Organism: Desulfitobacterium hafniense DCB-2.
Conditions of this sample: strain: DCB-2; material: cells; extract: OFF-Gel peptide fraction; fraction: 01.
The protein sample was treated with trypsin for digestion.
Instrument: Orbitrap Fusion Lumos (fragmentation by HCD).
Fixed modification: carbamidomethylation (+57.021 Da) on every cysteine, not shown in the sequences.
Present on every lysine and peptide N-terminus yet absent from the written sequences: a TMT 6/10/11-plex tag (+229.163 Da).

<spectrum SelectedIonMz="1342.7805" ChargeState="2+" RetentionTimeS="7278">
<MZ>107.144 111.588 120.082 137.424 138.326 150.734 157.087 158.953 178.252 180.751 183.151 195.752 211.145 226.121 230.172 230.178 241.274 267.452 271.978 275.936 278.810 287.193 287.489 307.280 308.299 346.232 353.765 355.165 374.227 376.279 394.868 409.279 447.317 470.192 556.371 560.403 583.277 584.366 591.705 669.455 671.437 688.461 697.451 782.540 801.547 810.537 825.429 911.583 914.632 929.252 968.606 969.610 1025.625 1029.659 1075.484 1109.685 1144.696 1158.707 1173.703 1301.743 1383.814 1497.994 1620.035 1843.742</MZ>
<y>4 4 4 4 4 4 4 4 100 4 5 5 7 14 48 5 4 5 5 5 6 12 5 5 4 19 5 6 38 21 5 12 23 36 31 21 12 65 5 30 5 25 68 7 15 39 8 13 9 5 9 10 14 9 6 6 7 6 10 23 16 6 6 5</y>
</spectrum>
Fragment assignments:
376.279 y1
447.317 y2
560.403 y3
688.461 y4
801.547 y5
914.632 y6
1029.659 y7
1158.707 y8
1383.814 y10
287.193 b1
374.227 b2
584.366 b4
697.451 b5
810.537 b6
911.583 b7
968.606 b8
1025.625 b9
1301.743 b11
671.437 y4-NH3
346.232 a2
556.371 a4
669.455 a5
782.540 a6
183.151 internal PL-CO
211.145 internal PL
226.121 internal PQ
355.165 internal EPQ
470.192 internal PQED
583.277 internal PQEDI
120.082 Imm-F
230.172 whole tag
969.610 b8 isotope
Proposed sequence: GSPLLITGGFEPQEDIIQLAK, very strong
Molecular formula: C117[13C]8H204N26[15N]2O36; Calculated monoisotopic mass: 2683.5202 Da; Share of listed intensity explained: 71%; Bonds covered: 17 of 20; From protein: Putative signal transduction protein with CBS and DRTGG domains (Dhaf_2409, B8FTK3); Residues: 136-156; Protein's organism: Desulfitobacterium hafniense; Measured neutral mass: 2683.546 Da; Residues the ladder does not order: P3-L4, F10-E11, P12-Q13